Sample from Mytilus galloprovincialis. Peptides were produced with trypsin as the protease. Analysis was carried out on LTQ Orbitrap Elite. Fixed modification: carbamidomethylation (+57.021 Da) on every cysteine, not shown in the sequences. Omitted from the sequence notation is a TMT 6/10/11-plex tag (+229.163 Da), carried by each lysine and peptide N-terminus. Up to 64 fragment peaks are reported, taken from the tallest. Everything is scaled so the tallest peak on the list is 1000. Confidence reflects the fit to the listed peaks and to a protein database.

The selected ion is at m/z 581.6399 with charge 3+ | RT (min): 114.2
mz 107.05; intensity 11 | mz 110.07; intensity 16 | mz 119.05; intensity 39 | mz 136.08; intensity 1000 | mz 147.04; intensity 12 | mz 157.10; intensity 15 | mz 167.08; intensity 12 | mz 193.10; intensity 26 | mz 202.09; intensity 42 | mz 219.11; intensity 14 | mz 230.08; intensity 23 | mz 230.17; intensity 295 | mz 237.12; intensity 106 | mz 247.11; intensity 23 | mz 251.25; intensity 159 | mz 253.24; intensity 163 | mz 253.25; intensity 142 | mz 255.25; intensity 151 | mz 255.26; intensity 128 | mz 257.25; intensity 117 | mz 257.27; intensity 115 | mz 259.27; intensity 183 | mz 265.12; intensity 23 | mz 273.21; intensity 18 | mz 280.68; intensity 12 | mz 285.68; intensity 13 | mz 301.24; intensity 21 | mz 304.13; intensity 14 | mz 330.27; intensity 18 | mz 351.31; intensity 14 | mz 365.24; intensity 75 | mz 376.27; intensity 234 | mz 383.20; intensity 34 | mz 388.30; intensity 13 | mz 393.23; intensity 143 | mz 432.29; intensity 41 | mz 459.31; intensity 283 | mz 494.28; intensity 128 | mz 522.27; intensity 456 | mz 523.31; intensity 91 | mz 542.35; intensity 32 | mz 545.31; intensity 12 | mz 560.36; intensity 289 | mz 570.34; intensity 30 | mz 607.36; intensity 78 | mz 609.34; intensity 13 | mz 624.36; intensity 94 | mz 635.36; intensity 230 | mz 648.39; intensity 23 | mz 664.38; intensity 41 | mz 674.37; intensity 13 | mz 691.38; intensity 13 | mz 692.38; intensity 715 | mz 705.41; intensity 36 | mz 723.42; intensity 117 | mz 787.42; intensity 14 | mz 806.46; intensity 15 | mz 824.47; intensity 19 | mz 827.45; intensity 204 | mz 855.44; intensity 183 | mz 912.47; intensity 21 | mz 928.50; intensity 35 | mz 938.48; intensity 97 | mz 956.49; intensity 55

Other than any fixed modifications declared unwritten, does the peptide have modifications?
Yes. To be listed: oxidation on M9.

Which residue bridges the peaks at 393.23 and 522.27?
Measured gap 129.04 versus residue mass 129.04: a match to glutamate (E).

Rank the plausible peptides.
YELGYTYTM[+15.9949]K
Match confidence: 99%
Also possible: -

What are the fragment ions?
imm(Y) at 136.08 | whole tag at 230.17 | internal-YT-CO at 237.12 | internal-YT-H2O at 247.11 | internal-YT at 265.12 | a1 at 365.24 | y1 at 376.27 | b1 at 393.23 | y2-CH4SO at 459.31 | a2 at 494.28 | b2 at 522.27 | y2 at 523.31 | y3-CH4SO at 560.36 | a3 at 607.36 | y3 at 624.36 | b3 at 635.36 | a4 at 664.38 | b4-H2O at 674.37 | b4 at 692.38 | y4-CH4SO at 723.42 | y4 at 787.42 | y5-CH4SO at 824.47 | a5 at 827.45 | b5 at 855.44 | a6 at 928.50 | b6-H2O at 938.48 | b6 at 956.49

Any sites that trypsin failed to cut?
The peptide contains none.